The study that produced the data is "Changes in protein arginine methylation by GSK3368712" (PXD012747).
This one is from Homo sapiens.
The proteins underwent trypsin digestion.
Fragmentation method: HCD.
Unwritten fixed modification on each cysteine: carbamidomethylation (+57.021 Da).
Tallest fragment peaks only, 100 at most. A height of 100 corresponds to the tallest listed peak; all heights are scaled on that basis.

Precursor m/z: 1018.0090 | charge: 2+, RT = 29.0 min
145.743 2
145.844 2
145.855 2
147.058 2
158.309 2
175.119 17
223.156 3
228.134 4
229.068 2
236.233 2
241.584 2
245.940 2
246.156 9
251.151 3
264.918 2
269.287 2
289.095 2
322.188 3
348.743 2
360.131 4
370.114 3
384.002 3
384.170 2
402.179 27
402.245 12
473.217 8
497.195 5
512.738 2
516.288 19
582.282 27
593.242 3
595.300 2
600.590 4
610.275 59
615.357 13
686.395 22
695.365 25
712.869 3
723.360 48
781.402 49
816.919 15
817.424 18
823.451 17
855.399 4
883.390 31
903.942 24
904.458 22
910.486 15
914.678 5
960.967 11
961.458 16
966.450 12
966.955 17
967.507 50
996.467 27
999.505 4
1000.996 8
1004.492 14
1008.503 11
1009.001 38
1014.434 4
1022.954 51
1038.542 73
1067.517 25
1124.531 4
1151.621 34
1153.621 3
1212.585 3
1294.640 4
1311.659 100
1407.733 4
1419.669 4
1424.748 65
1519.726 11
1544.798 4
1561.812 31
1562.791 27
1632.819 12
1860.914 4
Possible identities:
  (me2)-INM(ox)AHLCIAGSHAVNGVAR	very likely
Modified residues: dimethylation on the N-terminus and oxidation on M3 | Formula: C85H143N29O25S2 | Monoisotopic mass: 2034.0251 Da | Precursor error: -10.7 ppm | Bonds covered: 15 of 18 | Measured neutral mass: 2034.003 Da
Peak annotations: 1311.659 -> y13; 1038.542 -> y11; 1424.748 -> y14; 967.507 -> y10; 781.402 -> y15++; 1009.001 -> precursor-H2O++; 1151.621 -> y12; 1561.812 -> y15; 402.179 -> internal CIAG; 686.395 -> y7; 516.288 -> y5; 817.424 -> y16++ 13C; 823.451 -> y8; 175.119 -> y1; 910.486 -> y9; 816.919 -> y16++; 615.357 -> y6; 1632.819 -> y16; 402.245 -> y4; 246.156 -> y2; 228.134 -> internal GVA; 1860.914 -> b18; 1294.640 -> y13-NH3; 251.151 -> internal HL; 712.869 -> y14++; 1212.585 -> b11; 322.188 -> internal AHL; 223.156 -> internal HL-CO